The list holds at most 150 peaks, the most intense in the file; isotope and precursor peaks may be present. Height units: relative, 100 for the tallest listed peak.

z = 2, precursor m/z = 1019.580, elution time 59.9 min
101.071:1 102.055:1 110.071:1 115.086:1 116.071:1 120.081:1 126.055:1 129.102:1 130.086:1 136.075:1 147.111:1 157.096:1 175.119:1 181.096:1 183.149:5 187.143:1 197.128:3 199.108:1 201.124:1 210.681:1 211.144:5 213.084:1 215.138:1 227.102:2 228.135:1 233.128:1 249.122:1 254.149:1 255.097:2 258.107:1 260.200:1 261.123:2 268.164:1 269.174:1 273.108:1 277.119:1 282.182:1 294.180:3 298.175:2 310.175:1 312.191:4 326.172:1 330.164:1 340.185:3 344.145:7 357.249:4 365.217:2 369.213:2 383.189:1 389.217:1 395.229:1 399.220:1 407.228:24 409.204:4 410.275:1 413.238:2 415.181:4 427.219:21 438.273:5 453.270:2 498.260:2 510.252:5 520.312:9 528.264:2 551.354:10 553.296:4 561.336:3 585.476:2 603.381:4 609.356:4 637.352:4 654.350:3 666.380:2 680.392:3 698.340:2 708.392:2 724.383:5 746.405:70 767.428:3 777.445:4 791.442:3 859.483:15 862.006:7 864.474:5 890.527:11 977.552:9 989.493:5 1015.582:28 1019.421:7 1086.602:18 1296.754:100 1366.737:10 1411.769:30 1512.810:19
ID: ITTPLTDPLAGVIPELPYK
Probability: 99%
Modifications: none; Elemental formula: C96H156N20O28; Calculated monoisotopic mass: 2037.1398 Da; Bond coverage: 13 of 18; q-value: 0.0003; Protein: Mitochondrial-processing peptidase subunit alpha (PPAR00522_LOCUS2556, A0A7S0UQ24); Protein positions: 41-59; Order not shown by the fragments: I1-T2, T3-P4, P8-L9, G11-V12, P14-E15
Matched peaks: 147.111 (y1), 310.175 (y2), 407.228 (y3), 520.312 (y4), 746.405 (y6), 859.483 (y7), 1015.582 (y9), 1086.602 (y10), 1296.754 (y12), 1411.769 (y13), 1512.810 (y14), 215.138 (b2), 413.238 (b4), 129.102 (y1-H2O), 130.086 (y1-NH3), 389.217 (y3-H2O), 197.128 (b2-H2O), 298.175 (b3-H2O), 395.229 (b4-H2O), 609.356 (b6-H2O), 724.383 (b7-H2O), 187.143 (a2), 157.096 (int(GV)), 181.096 (int(TP-H2O)), 183.149 (int(PL-CO)), 199.108 (int(TP)), 211.144 (int(PL)), 213.084 (int(DP)), 227.102 (int(PE)), 228.135 (int(AGV)), 233.128 (int(PY-CO)), 261.123 (int(PY)), 282.182 (int(PLA)), 294.180 (int(TPL-H2O)), 312.191 (int(TPL)), 326.172 (int(DPL)), 330.164 (int(LTD)), 340.185 (int(IPE)), 427.219 (int(PLTD)), 438.273 (int(PLAGV)), 453.270 (int(IPEL)), 551.354 (int(PLAGVI)), 637.352 (int(PLTDPL)), 102.055 (imm(E)), 136.075 (imm(Y))

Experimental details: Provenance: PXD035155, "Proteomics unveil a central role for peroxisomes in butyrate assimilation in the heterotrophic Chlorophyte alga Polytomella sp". The biological source of the sample is Polytomella sp. SAG 198.80. Conditions of this sample: strain: SAG 198.80; material: cells; medium: HBP medium with butyrate (1 gC/L); time: exponential growth phase. The proteins underwent trypsin digestion. The spectra were recorded on Q Exactive HF.